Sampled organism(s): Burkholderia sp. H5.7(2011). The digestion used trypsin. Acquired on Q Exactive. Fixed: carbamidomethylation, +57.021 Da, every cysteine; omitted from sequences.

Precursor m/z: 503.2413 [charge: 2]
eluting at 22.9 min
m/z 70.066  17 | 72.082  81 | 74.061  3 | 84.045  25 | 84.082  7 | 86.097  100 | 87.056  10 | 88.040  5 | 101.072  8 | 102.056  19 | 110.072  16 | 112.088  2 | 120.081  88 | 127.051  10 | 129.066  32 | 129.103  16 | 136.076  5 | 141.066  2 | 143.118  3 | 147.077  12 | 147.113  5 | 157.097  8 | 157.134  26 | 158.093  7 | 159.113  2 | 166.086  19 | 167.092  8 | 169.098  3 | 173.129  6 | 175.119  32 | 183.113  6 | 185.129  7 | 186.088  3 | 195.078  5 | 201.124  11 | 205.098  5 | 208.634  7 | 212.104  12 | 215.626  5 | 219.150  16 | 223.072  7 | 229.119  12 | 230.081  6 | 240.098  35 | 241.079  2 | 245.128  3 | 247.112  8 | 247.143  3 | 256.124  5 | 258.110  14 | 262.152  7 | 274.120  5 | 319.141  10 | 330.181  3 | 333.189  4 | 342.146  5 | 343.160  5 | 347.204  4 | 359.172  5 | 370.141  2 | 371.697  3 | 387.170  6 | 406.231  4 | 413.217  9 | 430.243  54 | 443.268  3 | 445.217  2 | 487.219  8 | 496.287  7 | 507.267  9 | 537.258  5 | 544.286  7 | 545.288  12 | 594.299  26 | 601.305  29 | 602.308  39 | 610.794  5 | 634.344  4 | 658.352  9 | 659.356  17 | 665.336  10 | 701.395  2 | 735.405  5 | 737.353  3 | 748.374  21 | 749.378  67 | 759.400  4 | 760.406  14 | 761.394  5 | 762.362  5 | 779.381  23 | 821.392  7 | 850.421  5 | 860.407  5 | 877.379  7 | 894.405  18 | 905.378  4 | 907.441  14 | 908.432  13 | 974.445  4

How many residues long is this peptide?
9 residues in total.

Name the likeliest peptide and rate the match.
EQFGNPASR
Est. probability: 99%

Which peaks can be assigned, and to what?
y1 = 175.119; y2 = 262.152; y3 = 333.189; y4 = 430.243; y4(2+) = 215.626; y5 = 544.286; y6 = 601.305; y7 = 748.374; b2 = 258.110; y1-17 = 158.093; y2-17 = 245.128; y4-17 = 413.217; b2-18 = 240.098; b3-18 = 387.170; a1 = 102.056; internal-FGN = 319.141; P immonium = 70.066; E-18 immonium = 84.045; N immonium = 87.056; Q immonium = 101.072; R-17 immonium = 112.088; F immonium = 120.081

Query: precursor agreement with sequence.
The calculated m/z is 503.2411, so the error is +0.5 ppm.